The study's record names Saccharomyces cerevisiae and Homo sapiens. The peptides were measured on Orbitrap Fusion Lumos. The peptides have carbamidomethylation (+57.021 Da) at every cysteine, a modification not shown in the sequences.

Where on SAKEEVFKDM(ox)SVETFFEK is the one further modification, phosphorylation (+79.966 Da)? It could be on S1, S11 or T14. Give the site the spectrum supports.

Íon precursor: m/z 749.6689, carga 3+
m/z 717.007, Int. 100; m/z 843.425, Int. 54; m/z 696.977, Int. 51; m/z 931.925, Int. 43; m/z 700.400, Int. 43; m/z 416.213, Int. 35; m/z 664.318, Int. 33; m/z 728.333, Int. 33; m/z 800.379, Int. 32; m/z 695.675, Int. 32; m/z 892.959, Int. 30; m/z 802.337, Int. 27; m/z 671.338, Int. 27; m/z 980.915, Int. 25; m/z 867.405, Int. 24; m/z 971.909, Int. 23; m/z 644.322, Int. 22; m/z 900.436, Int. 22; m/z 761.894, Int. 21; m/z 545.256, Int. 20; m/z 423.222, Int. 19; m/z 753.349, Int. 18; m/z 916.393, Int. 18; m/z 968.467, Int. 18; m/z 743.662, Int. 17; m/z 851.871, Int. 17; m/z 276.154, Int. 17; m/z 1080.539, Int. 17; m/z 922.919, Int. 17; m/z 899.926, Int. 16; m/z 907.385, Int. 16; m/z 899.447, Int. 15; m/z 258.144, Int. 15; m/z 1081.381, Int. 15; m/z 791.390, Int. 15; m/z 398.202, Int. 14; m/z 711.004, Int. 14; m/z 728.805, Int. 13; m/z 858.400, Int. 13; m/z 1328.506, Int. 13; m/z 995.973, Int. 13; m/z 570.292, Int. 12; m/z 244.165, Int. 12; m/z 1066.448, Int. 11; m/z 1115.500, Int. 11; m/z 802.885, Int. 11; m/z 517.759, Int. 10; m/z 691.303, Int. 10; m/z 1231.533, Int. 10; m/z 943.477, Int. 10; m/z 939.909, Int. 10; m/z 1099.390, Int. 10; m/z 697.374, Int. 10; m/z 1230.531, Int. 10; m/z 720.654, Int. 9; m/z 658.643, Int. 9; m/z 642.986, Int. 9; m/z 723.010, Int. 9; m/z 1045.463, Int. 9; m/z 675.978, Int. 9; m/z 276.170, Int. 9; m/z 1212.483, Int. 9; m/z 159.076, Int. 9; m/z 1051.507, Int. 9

The site turns out to be S11: SAKEEVFKDM(ox)S(ph)VETFFEK. S11 fits y5 at 671.338, y6 at 800.379 and y7 at 899.447; the alternative, T14, fails to. b4 at 416.213, y12 2+ at 802.337 and y15 2+ at 980.915 can be explained by S11 but not by S1.

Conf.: very strong
Interpreted peaks:
b2	159.076
y2-H2O	258.144
y2	276.154
int(FK)	276.170
b4-H2O	398.202
b4	416.213
y3	423.222
b9 2+	517.759
b5	545.256
y4	570.292
b6	644.322
y5	671.338
y16 3+	696.977
precursor-H3PO4 3+	717.007
y17 3+	720.654
precursor-CH4SO 3+	728.333
y11 2+	728.805
precursor-H2O 3+	743.662
y12-H3PO4 2+	753.349
b7	791.390
y6	800.379
y12 2+	802.337
y13-H3PO4 2+	802.885
y13 2+	851.871
y14-H3PO4 2+	867.405
y7	899.447
y14-H2O 2+	907.385
y14 2+	916.393
y15-H3PO4 2+	931.925
y8-H3PO4	968.467
y15-H2O 2+	971.909
y15 2+	980.915
y16-H3PO4 2+	995.973
y8	1066.448
y9-H3PO4	1115.500
y10-H3PO4	1230.531
y10-H3PO4 M+1	1231.533
y10	1328.506